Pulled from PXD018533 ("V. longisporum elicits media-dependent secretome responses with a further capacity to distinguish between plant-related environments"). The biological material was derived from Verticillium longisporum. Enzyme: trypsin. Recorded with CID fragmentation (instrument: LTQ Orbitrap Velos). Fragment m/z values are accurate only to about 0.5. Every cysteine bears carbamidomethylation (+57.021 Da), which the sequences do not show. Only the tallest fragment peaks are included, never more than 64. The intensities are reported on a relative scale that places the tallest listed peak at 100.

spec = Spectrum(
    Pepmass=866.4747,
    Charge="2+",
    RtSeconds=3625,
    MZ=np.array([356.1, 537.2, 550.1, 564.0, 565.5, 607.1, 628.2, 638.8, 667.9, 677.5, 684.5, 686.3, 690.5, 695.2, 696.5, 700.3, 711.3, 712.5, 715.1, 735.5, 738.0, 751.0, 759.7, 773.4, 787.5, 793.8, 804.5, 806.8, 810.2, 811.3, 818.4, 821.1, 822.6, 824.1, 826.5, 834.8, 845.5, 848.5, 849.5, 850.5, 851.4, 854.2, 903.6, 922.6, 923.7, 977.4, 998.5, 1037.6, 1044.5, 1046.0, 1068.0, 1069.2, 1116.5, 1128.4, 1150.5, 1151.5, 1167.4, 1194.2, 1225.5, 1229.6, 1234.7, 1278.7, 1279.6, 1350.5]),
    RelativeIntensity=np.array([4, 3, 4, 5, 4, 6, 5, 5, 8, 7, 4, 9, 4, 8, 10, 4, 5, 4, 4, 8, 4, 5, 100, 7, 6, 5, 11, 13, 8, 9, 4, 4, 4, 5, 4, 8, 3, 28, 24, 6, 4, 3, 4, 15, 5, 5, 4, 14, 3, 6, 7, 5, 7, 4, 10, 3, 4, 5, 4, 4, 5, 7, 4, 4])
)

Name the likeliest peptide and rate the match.
TLPAAGALDPLFYVAGR (firm)

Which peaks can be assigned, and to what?
ion	m/z
b8-H2O	677.5
y15^2	759.7
y16-H2O^2	806.8
y8	922.6
y8 isotope	923.7
y9	1037.6
y10	1150.5
y10 isotope	1151.5
y12	1278.7
y12 isotope	1279.6

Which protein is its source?
non-reducing end alpha-L-arabinofuranosidase (HYQ45_000242, A0A8I3AXQ8), residues 517 to 533.

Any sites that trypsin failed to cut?
None present.

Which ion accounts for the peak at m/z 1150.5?
m/z 1150.5: y10, the last 10 residues (LDPLFYVAGR), charge 1+.